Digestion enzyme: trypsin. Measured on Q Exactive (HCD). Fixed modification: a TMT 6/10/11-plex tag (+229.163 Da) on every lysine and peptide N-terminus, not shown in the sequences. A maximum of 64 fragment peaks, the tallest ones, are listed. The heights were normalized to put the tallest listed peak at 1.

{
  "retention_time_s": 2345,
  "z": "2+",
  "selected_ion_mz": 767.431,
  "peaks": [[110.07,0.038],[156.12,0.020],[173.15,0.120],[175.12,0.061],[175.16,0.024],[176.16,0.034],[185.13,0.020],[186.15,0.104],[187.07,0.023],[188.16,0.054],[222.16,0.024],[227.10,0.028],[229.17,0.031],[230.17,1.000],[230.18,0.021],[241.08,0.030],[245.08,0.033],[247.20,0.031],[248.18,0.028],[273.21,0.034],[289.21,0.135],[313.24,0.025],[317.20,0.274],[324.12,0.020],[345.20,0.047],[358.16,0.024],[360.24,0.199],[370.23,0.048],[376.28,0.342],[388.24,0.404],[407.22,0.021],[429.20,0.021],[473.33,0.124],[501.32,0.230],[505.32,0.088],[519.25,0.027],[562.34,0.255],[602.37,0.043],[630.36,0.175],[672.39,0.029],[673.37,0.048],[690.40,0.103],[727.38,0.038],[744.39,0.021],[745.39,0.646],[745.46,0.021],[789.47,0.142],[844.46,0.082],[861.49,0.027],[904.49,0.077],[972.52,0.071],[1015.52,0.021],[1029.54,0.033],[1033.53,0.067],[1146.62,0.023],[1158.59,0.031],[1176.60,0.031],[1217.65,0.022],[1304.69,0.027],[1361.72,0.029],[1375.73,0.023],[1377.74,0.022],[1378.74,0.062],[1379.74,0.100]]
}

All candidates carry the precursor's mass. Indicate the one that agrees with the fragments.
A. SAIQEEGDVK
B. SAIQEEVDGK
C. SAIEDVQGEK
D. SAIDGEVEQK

C - SAIEDVQGEK.

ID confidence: confident
Labelled peaks:
  376.28 y1
  505.32 y2
  562.34 y3
  690.40 y4
  789.47 y5
  904.49 y6
  1033.53 y7
  1146.62 y8
  1217.65 y9
  317.20 b1
  388.24 b2
  501.32 b3
  630.36 b4
  745.39 b5
  844.46 b6
  972.52 b7
  1029.54 b8
  1158.59 b9
  672.39 y4-H2O
  673.37 y4-NH3
  1015.52 y7-H2O
  370.23 b2-H2O
  727.38 b5-H2O
  289.21 a1
  360.24 a2
  473.33 a3
  602.37 a4
  185.13 AI internal
  187.07 GE internal
  245.08 ED internal
  358.16 IED internal
  429.20 AIED internal
  230.17 cleaved tag